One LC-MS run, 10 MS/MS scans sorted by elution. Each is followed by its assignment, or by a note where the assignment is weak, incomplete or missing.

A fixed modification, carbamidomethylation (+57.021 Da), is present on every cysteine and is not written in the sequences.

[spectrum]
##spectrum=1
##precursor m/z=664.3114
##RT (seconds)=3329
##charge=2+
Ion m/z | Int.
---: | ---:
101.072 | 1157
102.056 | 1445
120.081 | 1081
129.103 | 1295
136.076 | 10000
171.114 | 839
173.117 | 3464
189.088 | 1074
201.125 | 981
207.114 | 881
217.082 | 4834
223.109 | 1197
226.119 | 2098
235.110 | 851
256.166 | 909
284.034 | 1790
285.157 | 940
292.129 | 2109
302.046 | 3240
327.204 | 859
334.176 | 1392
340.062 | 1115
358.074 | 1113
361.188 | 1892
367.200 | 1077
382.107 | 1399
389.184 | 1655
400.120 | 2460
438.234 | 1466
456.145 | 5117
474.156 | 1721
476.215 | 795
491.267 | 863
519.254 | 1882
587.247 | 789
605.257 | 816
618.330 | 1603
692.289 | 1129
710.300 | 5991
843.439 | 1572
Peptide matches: {"VAYQGVPGAYSES": "85%"}
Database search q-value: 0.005
Order not fixed by the main ion series: V1-A2, Q4-G5, P7-A9, Y10-S13
Assigned peaks: Imm-Q = 101.072, Imm-E = 102.056, Imm-Y = 136.076, b2 = 171.114, y2-H2O = 217.082, int. PGA = 226.119, int. QGV = 285.157, int. GAY = 292.129, b3 = 334.176, int. PGAY = 389.184, int. PGAYS = 476.215, a5 = 491.267, b5 = 519.254, int. PGAYSE = 605.257, b6 = 618.330, y7-H2O = 692.289, y7 = 710.300, b9 = 843.439

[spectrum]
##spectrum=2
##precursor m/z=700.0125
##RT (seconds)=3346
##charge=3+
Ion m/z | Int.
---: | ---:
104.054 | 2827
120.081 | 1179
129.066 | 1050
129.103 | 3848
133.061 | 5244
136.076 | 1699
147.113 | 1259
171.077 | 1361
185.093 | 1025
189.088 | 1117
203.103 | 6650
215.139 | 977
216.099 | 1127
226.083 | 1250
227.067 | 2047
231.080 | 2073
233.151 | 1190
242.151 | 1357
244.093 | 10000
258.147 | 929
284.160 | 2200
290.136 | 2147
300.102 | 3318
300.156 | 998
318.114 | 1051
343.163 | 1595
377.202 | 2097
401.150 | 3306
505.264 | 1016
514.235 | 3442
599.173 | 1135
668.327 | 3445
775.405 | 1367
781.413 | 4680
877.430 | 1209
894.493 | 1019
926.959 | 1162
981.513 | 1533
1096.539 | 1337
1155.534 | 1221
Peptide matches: {"DQVDTKNQADSIIYQTEK at M+2": "99%"}
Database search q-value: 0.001
Order not fixed by the main ion series: D1-Q2, D4-A9, T16-E17
Assigned peaks: y1-H2O = 129.103, Imm-Y = 136.076, y1 = 147.113, a2 = 216.099, b2-H2O = 226.083, b2-NH3 = 227.067, b2 = 244.093, y2-H2O = 258.147, b3 = 343.163, y3 = 377.202, y4 = 505.264, y5 = 668.327, y6 = 781.413, y15++ = 877.430, y7 = 894.493, y16++ = 926.959, y8 = 981.513, y9 = 1096.539

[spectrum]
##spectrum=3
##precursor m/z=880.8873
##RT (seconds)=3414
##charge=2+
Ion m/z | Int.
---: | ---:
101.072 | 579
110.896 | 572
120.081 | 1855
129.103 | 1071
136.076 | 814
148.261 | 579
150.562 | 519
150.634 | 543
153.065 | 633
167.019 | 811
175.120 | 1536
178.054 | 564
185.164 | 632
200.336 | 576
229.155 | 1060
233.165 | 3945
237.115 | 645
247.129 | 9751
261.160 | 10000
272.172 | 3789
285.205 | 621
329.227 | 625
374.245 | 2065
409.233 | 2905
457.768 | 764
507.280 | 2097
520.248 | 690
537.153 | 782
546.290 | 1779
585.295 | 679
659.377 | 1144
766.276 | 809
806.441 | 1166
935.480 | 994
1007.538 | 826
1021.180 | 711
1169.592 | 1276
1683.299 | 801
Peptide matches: {"TDDGSDYAEFLHHPR at M+1": "99%"}
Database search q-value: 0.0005
Order not fixed by the main ion series: T1-D6, Y7-A8
Assigned peaks: Imm-F = 120.081, Imm-Y = 136.076, y1 = 175.120, y2 = 272.172, y3 = 409.233, y4 = 546.290, y9++ = 585.295, y5 = 659.377, y6 = 806.441, y7 = 935.480, y9 = 1169.592

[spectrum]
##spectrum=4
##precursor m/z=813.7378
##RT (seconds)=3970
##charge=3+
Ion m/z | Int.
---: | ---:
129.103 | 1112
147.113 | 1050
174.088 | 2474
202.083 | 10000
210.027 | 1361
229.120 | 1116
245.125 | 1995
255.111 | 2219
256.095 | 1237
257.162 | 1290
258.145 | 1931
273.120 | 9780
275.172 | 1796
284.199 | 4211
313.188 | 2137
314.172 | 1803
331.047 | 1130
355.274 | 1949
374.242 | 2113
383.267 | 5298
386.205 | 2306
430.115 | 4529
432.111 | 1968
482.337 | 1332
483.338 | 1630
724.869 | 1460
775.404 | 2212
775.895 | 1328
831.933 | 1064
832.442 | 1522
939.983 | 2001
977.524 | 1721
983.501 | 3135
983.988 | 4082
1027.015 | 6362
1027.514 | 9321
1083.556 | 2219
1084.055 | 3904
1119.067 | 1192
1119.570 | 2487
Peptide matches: {"NSALSSSEITGSDSSRDLSAVVQK at M+1": "90%"}
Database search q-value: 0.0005
Order not fixed by the main ion series: N1-S2, S7-E8, G11-V21
Assigned peaks: y1-H2O = 129.103, y1 = 147.113, a2 = 174.088, b2 = 202.083, int. DL = 229.120, a3 = 245.125, b3-H2O = 255.111, b3-NH3 = 256.095, y2-H2O = 257.162, y2-NH3 = 258.145, b3 = 273.120, y2 = 275.172, y3 = 374.242, b4 = 386.205, y14++ = 724.869, y15++ = 775.404, y16++ = 831.933, y18++ = 939.983, y19++ = 983.501, y20++ = 1027.015, y20++ 13C = 1027.514, y21++ = 1083.556, y21++ 13C = 1084.055, y22++ = 1119.067, y22++ 13C = 1119.570

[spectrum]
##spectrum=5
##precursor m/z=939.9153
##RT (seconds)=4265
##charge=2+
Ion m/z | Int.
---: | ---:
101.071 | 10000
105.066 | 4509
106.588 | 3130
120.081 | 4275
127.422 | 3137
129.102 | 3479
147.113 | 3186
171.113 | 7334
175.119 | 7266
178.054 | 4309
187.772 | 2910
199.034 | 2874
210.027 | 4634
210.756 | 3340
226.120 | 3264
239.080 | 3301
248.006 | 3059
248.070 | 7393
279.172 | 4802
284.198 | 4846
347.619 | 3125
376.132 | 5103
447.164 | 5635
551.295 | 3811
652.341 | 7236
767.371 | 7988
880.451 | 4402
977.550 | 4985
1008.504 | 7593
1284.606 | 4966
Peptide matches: {"SCQAM[+15.9949]FEQIDTTFQR at M+1": "99%"}
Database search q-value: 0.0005
Order not fixed by the main ion series: S1-C2, F6-E7, T12-Q14
Assigned peaks: Imm-Q = 101.071, Imm-F = 120.081, y1 = 175.119, b2 = 248.070, b3 = 376.132, b4 = 447.164, y4 = 551.295, y5 = 652.341, y6 = 767.371, y7 = 880.451, y8 = 1008.504, y10 = 1284.606

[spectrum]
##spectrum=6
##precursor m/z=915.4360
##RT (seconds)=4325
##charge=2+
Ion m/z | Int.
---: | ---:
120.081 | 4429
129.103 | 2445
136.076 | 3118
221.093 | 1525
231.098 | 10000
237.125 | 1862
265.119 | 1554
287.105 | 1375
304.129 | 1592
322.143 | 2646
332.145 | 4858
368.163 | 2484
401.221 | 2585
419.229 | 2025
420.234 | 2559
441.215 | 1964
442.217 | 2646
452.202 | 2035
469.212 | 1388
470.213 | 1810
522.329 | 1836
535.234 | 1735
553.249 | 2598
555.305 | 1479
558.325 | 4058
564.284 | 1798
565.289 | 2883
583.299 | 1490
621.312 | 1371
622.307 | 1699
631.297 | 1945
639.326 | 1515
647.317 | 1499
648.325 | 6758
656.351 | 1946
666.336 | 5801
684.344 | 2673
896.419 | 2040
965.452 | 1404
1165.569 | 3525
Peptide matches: {"GYDSAGISIDYEPSVGAK at M+1": "60%"}
Assigned peaks: y1-H2O = 129.103, Imm-Y = 136.076, b2 = 221.093, y6 = 558.325, y11++ = 583.299, y9 = 965.452, y11 = 1165.569

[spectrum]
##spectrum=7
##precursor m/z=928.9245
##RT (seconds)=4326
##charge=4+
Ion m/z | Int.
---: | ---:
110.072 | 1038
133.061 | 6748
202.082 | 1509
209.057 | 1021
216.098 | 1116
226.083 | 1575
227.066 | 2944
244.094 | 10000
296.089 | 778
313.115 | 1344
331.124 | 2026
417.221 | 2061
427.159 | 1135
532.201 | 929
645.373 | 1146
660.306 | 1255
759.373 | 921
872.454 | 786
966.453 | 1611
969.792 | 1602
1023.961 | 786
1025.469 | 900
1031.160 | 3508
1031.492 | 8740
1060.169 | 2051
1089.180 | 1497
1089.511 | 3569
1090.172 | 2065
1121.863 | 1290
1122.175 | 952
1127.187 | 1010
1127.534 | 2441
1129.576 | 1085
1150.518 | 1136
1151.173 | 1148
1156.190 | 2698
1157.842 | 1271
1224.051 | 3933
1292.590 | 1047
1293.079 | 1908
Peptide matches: {"DQSNSSPSPLLHPTSDDGRNSSWDQEIVQDNQR at M+3": "98%"}
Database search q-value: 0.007
Order not fixed by the main ion series: D1-Q2, P7-S8, P9-L11, P13-D16, G18-D24, Q25-E26, N31-R33
Assigned peaks: Imm-H = 110.072, int. SN = 202.082, a2 = 216.098, b2-H2O = 226.083, b2-NH3 = 227.066, b2 = 244.094, b3-H2O = 313.115, b3 = 331.124, y3 = 417.221, b4-H2O = 427.159, b5 = 532.201, int. PSPLLH = 645.373, y5 = 660.306, y6 = 759.373, y7 = 872.454, y16++ = 966.453, y25+++ = 969.792, y17++ = 1023.961, y27+++ = 1031.160, y27+++ 13C = 1031.492, b29+++ = 1060.169, y29+++ = 1089.180, y29+++ 13C = 1089.511, y30+++ = 1127.187, y9 = 1129.576, y31+++ = 1156.190, y21++ = 1224.051, y22++ = 1292.590

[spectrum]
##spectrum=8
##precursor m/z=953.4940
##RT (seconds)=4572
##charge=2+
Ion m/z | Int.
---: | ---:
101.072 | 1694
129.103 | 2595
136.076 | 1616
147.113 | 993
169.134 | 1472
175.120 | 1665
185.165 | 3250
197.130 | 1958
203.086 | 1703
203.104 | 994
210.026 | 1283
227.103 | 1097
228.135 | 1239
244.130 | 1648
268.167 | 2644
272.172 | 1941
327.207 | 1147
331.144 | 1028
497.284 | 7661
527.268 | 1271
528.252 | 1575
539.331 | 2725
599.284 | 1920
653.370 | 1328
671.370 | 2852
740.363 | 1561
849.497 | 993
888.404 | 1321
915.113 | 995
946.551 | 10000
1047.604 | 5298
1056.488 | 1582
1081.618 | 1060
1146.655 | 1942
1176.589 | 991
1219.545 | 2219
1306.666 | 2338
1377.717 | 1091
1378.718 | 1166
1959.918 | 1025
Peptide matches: {"MAEPVACVTPPVNPGLPR at M+1": "99%"}
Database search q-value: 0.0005
Order not fixed by the main ion series: M1-A2, E3-V5, P11-V12, P14-L16
Assigned peaks: int. PV-CO = 169.134, y1 = 175.120, int. PV = 197.130, b2 = 203.086, int. EP = 227.103, int. PVA = 268.167, y2 = 272.172, int. VAC = 331.144, int. PVACV = 527.268, b5 = 528.252, y5 = 539.331, b6 = 599.284, y6 = 653.370, y8 = 849.497, y9 = 946.551, y10 = 1047.604, b10 = 1056.488, y11 = 1146.655, y13 = 1377.717, y13 13C = 1378.718

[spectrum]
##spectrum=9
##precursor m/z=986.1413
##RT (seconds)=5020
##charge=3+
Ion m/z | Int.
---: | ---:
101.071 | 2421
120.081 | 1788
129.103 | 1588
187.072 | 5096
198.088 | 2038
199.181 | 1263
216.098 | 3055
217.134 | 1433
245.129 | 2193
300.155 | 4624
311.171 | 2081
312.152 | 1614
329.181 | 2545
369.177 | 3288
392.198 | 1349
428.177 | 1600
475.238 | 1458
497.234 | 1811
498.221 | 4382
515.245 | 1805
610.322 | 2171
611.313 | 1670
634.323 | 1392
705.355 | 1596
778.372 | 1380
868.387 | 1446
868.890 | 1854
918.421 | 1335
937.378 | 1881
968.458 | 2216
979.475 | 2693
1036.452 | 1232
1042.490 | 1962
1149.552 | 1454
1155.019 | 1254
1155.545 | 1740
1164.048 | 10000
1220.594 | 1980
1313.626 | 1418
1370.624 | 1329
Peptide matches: {"QSLGELPFFTVADEGTEGEGGKAGNQSTK at M+2": "90%"}
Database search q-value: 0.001
Order not fixed by the main ion series: Q1-S2, G4-E5, P7-F9, T10-V11, A12-K22, G24-K29
Assigned peaks: a1 = 101.071, Imm-F = 120.081, y1-H2O = 129.103, int. GE = 187.072, b2-H2O = 198.088, b2 = 216.098, int. PF-CO = 217.134, int. PF = 245.129, int. LGE = 300.155, b3-H2O = 311.171, b3-NH3 = 312.152, b3 = 329.181, b4-NH3 = 369.177, int. PFF = 392.198, b5-H2O = 497.234, b5-NH3 = 498.221, b5 = 515.245, b6-H2O = 610.322, b6-NH3 = 611.313, y6 = 634.323, y7 = 705.355, y18++ = 868.387, y18++ 13C = 868.890, y20++ = 968.458, p-H2O+++ = 979.475, y23-H2O++ = 1155.019, y23-NH3++ = 1155.545, y23++ = 1164.048, y24++ = 1220.594, y26++ = 1313.626

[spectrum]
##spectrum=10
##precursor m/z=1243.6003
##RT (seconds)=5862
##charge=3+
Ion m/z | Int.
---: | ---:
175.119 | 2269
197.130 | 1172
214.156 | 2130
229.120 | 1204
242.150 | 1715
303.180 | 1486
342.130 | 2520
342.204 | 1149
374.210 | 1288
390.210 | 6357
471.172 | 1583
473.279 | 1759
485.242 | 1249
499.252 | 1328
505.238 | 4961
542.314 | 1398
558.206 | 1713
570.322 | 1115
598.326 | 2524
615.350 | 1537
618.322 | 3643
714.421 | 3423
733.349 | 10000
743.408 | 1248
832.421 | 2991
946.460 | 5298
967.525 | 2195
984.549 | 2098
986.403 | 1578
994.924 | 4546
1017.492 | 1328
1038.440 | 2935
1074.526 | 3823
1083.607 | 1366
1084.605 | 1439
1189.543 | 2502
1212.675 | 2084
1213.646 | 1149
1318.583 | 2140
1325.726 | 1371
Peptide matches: {"QLPYLVGNVVEILDVSPEDEAEEDGANVDLDSQR at M+1": "95%"}
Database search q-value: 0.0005
Order not fixed by the main ion series: Q1-L2, P3-L5, G7-V9, I12-V15, P17-E22
Assigned peaks: y1 = 175.119, a2 = 214.156, int. VE = 229.120, b2 = 242.150, y2 = 303.180, int. PED = 342.130, int. VEI = 342.204, int. LPY = 374.210, y3 = 390.210, int. PEDE = 471.172, int. PYLV = 473.279, b4-NH3 = 485.242, y4 = 505.238, b5-NH3 = 598.326, b5 = 615.350, y5 = 618.322, b6 = 714.421, y6 = 733.349, y7 = 832.421, y8 = 946.460, b9-NH3 = 967.525, b9 = 984.549, y18-NH3++ = 986.403, y18++ = 994.924, y9 = 1017.492, y19++ = 1038.440, y10 = 1074.526, b10 = 1083.607, b10 13C = 1084.605, y11 = 1189.543, b11 = 1212.675, y12 = 1318.583

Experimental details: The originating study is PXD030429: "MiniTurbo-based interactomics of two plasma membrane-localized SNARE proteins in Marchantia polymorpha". The specimen is from Marchantia polymorpha. Protease: trypsin. MS instrument: Q Exactive | fragmentation: HCD.